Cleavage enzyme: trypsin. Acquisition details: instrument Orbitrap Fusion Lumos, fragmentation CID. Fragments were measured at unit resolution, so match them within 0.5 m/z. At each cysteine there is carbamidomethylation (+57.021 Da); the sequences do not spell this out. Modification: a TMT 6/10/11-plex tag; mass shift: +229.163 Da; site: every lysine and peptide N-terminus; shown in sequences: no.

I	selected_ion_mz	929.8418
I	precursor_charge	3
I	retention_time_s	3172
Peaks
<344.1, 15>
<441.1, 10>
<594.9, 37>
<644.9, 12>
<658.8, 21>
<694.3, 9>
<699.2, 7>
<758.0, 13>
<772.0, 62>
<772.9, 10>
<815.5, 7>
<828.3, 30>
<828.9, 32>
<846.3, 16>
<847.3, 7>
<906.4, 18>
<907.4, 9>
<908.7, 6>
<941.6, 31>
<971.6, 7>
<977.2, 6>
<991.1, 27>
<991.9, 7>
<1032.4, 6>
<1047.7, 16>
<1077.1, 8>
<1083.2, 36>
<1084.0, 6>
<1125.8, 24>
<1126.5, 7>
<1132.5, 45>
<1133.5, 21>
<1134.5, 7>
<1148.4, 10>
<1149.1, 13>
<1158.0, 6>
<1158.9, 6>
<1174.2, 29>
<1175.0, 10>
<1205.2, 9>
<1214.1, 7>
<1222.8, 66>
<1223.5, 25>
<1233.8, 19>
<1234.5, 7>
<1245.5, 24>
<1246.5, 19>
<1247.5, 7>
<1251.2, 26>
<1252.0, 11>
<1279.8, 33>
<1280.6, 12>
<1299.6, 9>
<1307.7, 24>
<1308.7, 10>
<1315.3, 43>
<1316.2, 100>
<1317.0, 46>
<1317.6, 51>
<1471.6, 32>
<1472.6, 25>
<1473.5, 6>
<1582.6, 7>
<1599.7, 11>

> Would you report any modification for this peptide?
No, there is none to report.

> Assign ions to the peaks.
694.3 = y(6)+, 906.4 = y(8)+ +VI, 1132.5 = y(10)+ +PE, 1245.5 = y(11)+ +L, 1471.6 = y(13)+ +PE, 1599.7 = y(14)+ +Q, 971.6 = y(16)++ +WR, 1077.1 = y(18)++ +PN, 1125.8 = y(19)++ +P, 1174.2 = y(20)++ +P, 1222.8 = y(21)++ +P, 815.5 = y(21)+++, 1251.2 = y(22)++ +G, 344.1 = b(2)+ +GG, 441.1 = b(3)+ +P, 846.3 = b(7)+, 1032.4 = b(8)+ +W, 594.9 = b(9)++ +R, 658.8 = b(10)++ +Q, 772.0 = b(12)++ +PE, 828.9 = b(13)++ +L, 941.6 = b(15)++ +PE, 991.1 = b(16)++ +V, 1047.7 = b(17)++ +I, 1083.2 = b(18)++ +A, 1149.1 = b(19)++ +M, 1205.2 = b(20)++ +L, 1233.8 = b(21)++ +G, 1582.6 = y(14)-NH3+, 1299.6 = b(10)-NH3+, 847.3 = b(7)+ iso1, 907.4 = y(8)+ iso1, 1133.5 = y(10)+ iso1, 1246.5 = y(11)+ iso1, 1472.6 = y(13)+ iso1

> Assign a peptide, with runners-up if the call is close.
{"GGPPPPNWRQPELPEVIAMLGFR": "near certain, 99%"}